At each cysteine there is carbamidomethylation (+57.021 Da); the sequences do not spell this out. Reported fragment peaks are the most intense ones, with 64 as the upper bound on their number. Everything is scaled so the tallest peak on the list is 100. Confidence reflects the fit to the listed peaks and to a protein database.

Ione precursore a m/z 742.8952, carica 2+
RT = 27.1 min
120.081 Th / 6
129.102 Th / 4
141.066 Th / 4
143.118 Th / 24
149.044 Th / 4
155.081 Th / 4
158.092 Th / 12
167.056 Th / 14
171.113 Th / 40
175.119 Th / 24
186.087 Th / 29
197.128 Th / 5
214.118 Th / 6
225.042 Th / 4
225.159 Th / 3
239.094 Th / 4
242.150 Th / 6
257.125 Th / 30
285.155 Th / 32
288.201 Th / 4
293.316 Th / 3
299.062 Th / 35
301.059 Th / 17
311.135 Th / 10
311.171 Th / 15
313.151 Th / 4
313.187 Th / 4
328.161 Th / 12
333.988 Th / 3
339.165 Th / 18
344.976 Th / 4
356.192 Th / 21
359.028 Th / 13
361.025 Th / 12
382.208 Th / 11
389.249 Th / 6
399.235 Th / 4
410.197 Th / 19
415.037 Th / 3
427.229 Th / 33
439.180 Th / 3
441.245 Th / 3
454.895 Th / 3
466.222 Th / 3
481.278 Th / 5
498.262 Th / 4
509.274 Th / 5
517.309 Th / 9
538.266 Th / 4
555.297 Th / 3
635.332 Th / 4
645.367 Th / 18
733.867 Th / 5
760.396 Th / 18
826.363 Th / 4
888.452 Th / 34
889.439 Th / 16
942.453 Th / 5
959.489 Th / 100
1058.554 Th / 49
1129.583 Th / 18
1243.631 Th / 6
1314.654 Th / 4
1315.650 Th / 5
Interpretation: AVANAVAQDQQTLR
Certainty: firm, 99%
Not ruled out: none
Modifications: none
Calculated monoisotopic mass: 1483.7743 Da
Share of listed intensity explained: 67%
Bonds covered: 12 of 13
Protein match: Uncharacterized protein (TGGT1_218830, S7V264)
Residues: 371-384
Precursor neutral mass: 1483.776 Da
Order not shown by the fragments: A1-V2
Peaks accounted for: 959.489 is y_8 | 1058.554 is y_9 | 171.113 is b_2 | 888.452 is y_7 | 427.229 is b_5 | 285.155 is int. VAN | 257.125 is int. QQ | 186.087 is int. AN | 175.119 is y_1 | 143.118 is a_2 | 356.192 is b_4 | 410.197 is b_5-NH3 | 339.165 is b_4-NH3 | 760.396 is y_6 | 1129.583 is y_10 | 645.367 is y_5 | 158.092 is y_1-NH3 | 517.309 is y_4 | 242.150 is b_3 | 389.249 is y_3 | 1243.631 is y_11 | 509.274 is b_6-NH3 | 942.453 is y_8-NH3 | 399.235 is a_5 | 288.201 is y_2

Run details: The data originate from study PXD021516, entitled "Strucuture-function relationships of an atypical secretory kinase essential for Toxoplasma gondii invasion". Derived from Toxoplasma gondii GT1. Toxoplasma gondii tachyzoites with the rhoptry kinase RON13 knocked down were compared with parental parasites. RON4 was immunoprecipitated and analysed by mass spectrometry to study the RON complex. The study aims to show how RON13 affects phosphorylation and invasion. The proteins were cleaved with trypsin. What were the spectra measured on? Q Exactive Plus.